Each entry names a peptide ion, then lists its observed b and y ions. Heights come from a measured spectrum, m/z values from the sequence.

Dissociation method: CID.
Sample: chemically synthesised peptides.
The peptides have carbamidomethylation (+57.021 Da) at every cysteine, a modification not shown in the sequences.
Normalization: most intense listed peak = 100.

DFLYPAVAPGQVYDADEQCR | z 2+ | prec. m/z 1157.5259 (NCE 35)
376.187 | 4 b3
539.250 | 5 b4
592.251 | 5 y4
707.340 | 6 b6
719.307 | 5 y12^2
754.825 | 3 y13^2
778.315 | 9 y6
806.408 | 20 b7
877.445 | 30 b8
888.404 | 93 y16^2
893.342 | 6 y7
969.936 | 35 y17^2
1026.478 | 4 y18^2
1056.405 | 9 y8
1258.647 | 4 b12
1283.532 | 2 y10
1340.554 | 4 y11
1421.710 | 3 b13
1437.606 | 100 y12
1508.643 | 58 y13
1536.737 | 2 b14
1607.712 | 8 y14
1678.749 | 2 y15
1775.802 | 26 y16

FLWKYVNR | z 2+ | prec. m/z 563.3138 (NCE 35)
175.119 | 2 y1
261.160 | 12 b2
289.162 | 5 y2
340.198 | 2 y5^2
388.230 | 18 y3
433.238 | 92 y6^2
447.239 | 10 b3
489.780 | 13 y7^2
551.294 | 100 y4
575.334 | 2 b4
679.389 | 56 y5
738.397 | 7 b5
837.466 | 3 b6
865.468 | 50 y6
951.509 | 2 b7

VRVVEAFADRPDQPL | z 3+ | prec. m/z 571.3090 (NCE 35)
229.155 | 20 y2
401.235 | 3 b7^2
436.753 | 4 b8^2
456.233 | 2 y8^2
654.393 | 2 b6
678.357 | 2 b12^2
679.341 | 2 y12^2
742.386 | 100 b13^2
801.462 | 2 b7
840.421 | 2 y7
911.458 | 1 y8

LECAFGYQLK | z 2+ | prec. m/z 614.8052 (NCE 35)
243.134 | 23 b2
260.197 | 11 y2
388.255 | 15 y3
403.165 | 19 b3
474.202 | 17 b4
493.742 | 69 y8^2
551.319 | 17 y4
558.263 | 7 y9^2
608.340 | 56 y5
621.270 | 3 b5
678.292 | 7 b6
755.409 | 54 y6
826.446 | 43 y7
841.355 | 16 b7
969.413 | 15 b8
986.476 | 100 y8
1082.498 | 26 b9
1115.519 | 2 y9

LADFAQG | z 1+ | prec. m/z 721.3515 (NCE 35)
275.135 | 3 y3
300.155 | 8 b3
422.203 | 4 y4
447.224 | 15 b4
518.261 | 66 b5
537.230 | 6 y5
646.320 | 100 b6

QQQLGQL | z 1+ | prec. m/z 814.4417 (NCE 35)
257.124 | 6 b2
260.160 | 1 y2
317.182 | 3 y3
385.183 | 19 b3
430.266 | 15 y4
498.267 | 25 b4
555.289 | 31 b5
558.325 | 51 y5
683.347 | 100 b6
686.383 | 3 y6

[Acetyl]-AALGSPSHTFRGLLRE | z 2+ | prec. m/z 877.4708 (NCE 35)
298.176 | 9 b3
304.162 | 2 y2
355.198 | 12 b4
382.190 | 1 b8^2
417.246 | 2 y3
442.230 | 4 b5
496.288 | 1 y8^2
506.248 | 1 b10^2
530.330 | 4 y4
564.817 | 7 y9^2
584.299 | 2 b11^2
587.351 | 25 y5
608.333 | 2 y10^2
612.810 | 3 b12^2
656.860 | 23 y11^2
669.352 | 11 b13^2
700.376 | 10 y12^2
725.894 | 7 b14^2
728.886 | 7 y13^2
743.452 | 3 y6
763.373 | 9 b8
785.428 | 12 y14^2
803.944 | 100 b15^2
820.947 | 8 y15^2
864.421 | 6 b9
890.521 | 2 y7
991.568 | 3 y8
1011.489 | 3 b10
1167.591 | 15 b11
1224.612 | 4 b12
1312.712 | 3 y11
1337.696 | 3 b13
1450.780 | 7 b14
1456.766 | 2 y13

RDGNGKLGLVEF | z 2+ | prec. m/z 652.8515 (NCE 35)
272.135 | 7 b2
295.129 | 5 y2
329.157 | 8 b3
371.204 | 7 b7^2
394.197 | 6 y3
399.714 | 9 b8^2
431.755 | 2 y8^2
443.200 | 16 b4
456.257 | 10 b9^2
488.777 | 11 y9^2
500.221 | 13 b5
505.791 | 42 b10^2
507.281 | 14 y4
517.287 | 14 y10^2
564.303 | 3 y5
570.312 | 100 b11^2
574.801 | 4 y11^2
628.316 | 47 b6
677.387 | 4 y6
741.400 | 35 b7
798.422 | 12 b8
805.482 | 2 y7
862.503 | 3 y8
911.506 | 46 b9
976.546 | 1 y9
1010.574 | 31 b10
1033.568 | 9 y10
1139.617 | 2 b11
1148.595 | 2 y11

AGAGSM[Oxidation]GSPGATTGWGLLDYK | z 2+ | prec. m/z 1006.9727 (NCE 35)
310.176 | 9 y2
425.203 | 6 y3
491.192 | 2 b6
538.287 | 8 y4
548.213 | 1 b7
635.245 | 9 b8
651.371 | 3 y5
708.393 | 22 y6
789.320 | 1 b10
835.398 | 2 y16^2
860.357 | 8 b11
878.914 | 4 y17^2
894.472 | 6 y7
907.425 | 7 y18^2
942.943 | 13 y19^2
951.493 | 17 y8
961.404 | 4 b12
971.454 | 3 y20^2
1052.541 | 14 y9
1062.452 | 4 b13
1119.474 | 2 b14
1153.589 | 24 y10
1224.626 | 5 y11
1281.647 | 6 y12
1305.553 | 7 b15
1362.574 | 3 b16
1378.700 | 100 y13
1465.732 | 6 y14
1475.658 | 4 b17
1522.754 | 14 y15
1588.742 | 5 b18
1669.789 | 1 y16
1703.769 | 14 b19
1866.833 | 2 b20